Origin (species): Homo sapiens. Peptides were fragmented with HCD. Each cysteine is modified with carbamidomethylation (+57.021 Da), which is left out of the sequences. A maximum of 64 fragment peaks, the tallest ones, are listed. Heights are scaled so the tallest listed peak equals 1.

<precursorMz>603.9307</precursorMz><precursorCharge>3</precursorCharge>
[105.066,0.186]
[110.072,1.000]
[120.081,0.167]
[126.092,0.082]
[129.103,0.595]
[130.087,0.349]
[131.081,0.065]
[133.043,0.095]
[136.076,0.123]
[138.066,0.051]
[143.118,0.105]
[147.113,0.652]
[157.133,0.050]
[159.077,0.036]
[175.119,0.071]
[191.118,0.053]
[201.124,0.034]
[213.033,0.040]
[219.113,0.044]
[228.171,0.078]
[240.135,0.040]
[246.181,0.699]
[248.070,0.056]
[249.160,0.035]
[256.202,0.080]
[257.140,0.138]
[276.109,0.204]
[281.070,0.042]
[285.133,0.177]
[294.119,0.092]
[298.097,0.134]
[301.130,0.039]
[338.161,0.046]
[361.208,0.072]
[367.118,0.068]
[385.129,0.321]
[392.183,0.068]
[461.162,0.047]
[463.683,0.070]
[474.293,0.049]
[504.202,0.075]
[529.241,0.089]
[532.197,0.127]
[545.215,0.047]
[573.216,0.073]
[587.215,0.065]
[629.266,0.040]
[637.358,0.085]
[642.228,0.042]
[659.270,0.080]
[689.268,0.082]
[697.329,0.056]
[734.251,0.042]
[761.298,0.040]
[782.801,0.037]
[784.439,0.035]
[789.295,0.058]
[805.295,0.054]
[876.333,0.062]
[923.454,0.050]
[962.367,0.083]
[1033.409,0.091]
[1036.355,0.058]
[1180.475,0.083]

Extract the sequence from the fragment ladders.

The precursor, m/z 603.9307 with charge state 3+, has neutral mass 1808.770 Da.

y series read C-terminus first; origin at water plus a proton (19.018):
y1 147.113: +128.095 = K
y2 246.181: +99.068 = V
y3 361.208: +115.027 = D
y4 474.293: +113.085 = L/I
y5 637.358: +163.065 = Y
End of the y ladder to MH+: 1172.42 = residues left unassigned

The b-ion series, read from the N-terminus, with a start of 1.007 (one proton):
b2 248.070: +247.063 = a gap that could be C(+57.02) + S
b3 385.129: +137.059 = H
b4 532.197: +147.068 = F
b? 761.298: +229.101 = a gap that could be Q + T
b? 876.333: +115.035 = D
b? 1036.355: +160.022 = C(+57.02)

Across the two ladders, b 1036.355 to the complement of y 637.358: 137.07 = H

Reading, N- to C-terminus: <247.063>HF<229.101>DCHYLDVK (unresolved stretches are given as masses). L = Leu or Ile.

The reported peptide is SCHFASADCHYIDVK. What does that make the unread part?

SC[Carbamidomethyl] accounts for the 247.063 gap (calc. 247.063).
ASA accounts for the 229.101 gap (calc. 229.106).
Peptide mass: 1808.761 Da (calculated).

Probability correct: 99%
Matched peaks:
* 147.113 = y1
* 246.181 = y2
* 361.208 = y3
* 474.293 = y4
* 637.358 = y5
* 248.070 = b2
* 385.129 = b3
* 532.197 = b4
* 761.298 = b7
* 876.333 = b8
* 1036.355 = b9
* 587.215 = b10 2+
* 782.801 = b13 2+
* 129.103 = y1-H2O
* 130.087 = y1-NH3
* 228.171 = y2-H2O
* 367.118 = b3-H2O
* 504.202 = a4
* 131.081 = internal AS-CO
* 159.077 = internal AS
* 191.118 = internal FA-CO
* 219.113 = internal FA
* 257.140 = internal HF-CO
* 285.133 = internal HF
* 298.097 = internal CH
* 301.130 = internal HY
* 392.183 = internal YID
* 461.162 = internal CHY
* 529.241 = internal HYID
* 110.072 = imm H
* 120.081 = imm F
* 133.043 = imm C(cam)
* 136.076 = imm Y